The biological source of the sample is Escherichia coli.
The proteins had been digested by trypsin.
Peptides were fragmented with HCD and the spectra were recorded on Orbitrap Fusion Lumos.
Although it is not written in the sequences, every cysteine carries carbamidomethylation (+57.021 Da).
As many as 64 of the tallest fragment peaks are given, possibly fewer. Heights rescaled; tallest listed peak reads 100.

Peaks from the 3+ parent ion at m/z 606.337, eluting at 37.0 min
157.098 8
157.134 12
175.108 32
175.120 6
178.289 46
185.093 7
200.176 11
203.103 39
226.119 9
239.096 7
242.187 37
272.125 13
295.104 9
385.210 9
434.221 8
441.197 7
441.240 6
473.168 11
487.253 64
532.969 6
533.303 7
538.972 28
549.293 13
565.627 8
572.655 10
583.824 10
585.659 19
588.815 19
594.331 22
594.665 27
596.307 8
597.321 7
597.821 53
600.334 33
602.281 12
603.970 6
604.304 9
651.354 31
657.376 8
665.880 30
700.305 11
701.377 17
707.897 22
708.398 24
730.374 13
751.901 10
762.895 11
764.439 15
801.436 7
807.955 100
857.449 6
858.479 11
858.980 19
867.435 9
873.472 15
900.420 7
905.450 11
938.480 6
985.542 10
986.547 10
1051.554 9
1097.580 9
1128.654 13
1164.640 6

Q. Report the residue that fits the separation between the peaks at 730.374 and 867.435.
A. The distance between the peaks is 137.061, which fits the residue mass of histidine (H), 137.059.

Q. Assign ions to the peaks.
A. y4 487.253 | y5 +D 602.281 | y6 +K 730.374 | y7 +H 867.435 | y7++ 434.221 | y8 +A 938.480 | y9 +L 1051.554 | y10 +L 1164.640 | y11++ +H 651.354 | y12++ +L 707.897 | y13++ +I 764.439 | y14++ +S 807.955 | y14+++ 538.972 | y15++ +T 858.479 | y15+++ 572.655 | b2 +TT 203.103 | b12++ 665.880 | b2-H2O 185.093 | b3-H2O 272.125 | b4-H2O 385.210 | a2 175.108 | precursor-H2O+++ 600.334 | y12++ 13C 708.398 | y15++ 13C 858.980

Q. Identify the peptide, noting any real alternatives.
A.
1. TTSILHLLAHKDPNEK (0.99)